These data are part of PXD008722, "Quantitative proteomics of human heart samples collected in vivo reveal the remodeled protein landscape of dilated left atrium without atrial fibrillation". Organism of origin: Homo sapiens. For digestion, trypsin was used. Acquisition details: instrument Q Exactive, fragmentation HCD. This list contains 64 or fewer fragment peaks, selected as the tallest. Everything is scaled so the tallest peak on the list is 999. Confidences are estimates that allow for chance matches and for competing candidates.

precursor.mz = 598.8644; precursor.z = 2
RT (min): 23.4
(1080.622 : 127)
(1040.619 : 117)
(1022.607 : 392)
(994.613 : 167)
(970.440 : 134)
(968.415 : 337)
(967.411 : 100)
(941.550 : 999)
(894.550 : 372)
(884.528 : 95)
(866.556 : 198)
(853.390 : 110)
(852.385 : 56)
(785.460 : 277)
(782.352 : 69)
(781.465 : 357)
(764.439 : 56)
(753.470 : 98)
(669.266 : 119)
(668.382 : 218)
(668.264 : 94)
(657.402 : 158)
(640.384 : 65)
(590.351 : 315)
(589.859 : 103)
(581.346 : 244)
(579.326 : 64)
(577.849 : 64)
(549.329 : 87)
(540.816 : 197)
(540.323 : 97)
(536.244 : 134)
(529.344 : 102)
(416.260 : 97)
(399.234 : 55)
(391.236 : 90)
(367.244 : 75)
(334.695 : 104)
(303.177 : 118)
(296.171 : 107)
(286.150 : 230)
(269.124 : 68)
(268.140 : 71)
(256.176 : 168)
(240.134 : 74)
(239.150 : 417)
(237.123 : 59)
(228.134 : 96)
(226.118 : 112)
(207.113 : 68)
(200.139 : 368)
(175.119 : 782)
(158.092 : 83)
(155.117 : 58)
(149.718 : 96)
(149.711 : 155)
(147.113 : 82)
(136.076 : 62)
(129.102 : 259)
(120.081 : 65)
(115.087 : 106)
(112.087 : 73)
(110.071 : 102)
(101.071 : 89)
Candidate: VRGVQQLIQR (firm)
Modifications: none
Molecular formula: C51H93N19O14
Explained intensity: 70%
Bond coverage: 9 of 9
Protein match: Xaa-Pro aminopeptidase 3 (XPNPEP3, Q9NQH7)
Fragment ions:
  101.07 imm(Q)
  112.09 imm(R-NH3)
  158.09 y1-NH3
  175.12 y1
  200.14 int VQ-CO
  228.13 int VQ
  239.15 b2-NH3
  256.18 b2
  286.15 y2-NH3
  296.17 b3-NH3
  303.18 y2
  334.70 b6^2+
  391.24 b7^2+
  399.23 y3-NH3
  416.26 y3
  529.34 y4
  540.32 b5
  540.82 y9-NH3^2+
  549.33 y9^2+
  589.86 p-H2O^2+
  590.35 p-NH3^2+
  640.38 a6
  657.40 y5
  668.38 b6
  753.47 a7
  764.44 b7-NH3
  781.47 b7
  785.46 y6
  866.56 a8
  884.53 y7
  894.55 b8
  941.55 y8
  994.61 a9
  1022.61 b9
  1080.62 y9-NH3